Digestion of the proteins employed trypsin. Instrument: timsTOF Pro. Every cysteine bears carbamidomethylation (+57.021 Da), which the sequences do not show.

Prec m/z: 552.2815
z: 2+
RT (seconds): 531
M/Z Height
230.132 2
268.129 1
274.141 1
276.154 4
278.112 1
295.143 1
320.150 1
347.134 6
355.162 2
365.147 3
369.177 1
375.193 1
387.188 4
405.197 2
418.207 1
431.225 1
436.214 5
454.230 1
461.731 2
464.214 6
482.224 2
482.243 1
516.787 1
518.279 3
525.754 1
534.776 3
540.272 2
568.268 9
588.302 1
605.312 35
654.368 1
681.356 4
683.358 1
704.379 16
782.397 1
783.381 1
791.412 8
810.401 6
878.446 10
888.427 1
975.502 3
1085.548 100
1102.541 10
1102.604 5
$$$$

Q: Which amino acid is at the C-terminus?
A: K (lysine).

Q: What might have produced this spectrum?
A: QPSSVSIEEK, very high

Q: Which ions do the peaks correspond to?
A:
- 274.141: int SSV
- 276.154: y(2)
- 387.188: y(3)-H2O
- 405.197: y(3)
- 482.224: b(5)-NH3
- 518.279: y(4)
- 568.268: b(6)-H2O
- 605.312: y(5)
- 681.356: b(7)-H2O
- 704.379: y(6)
- 791.412: y(7)
- 810.401: b(8)-H2O
- 878.446: y(8)
- 975.502: y(9)

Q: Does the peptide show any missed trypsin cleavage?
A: No, none.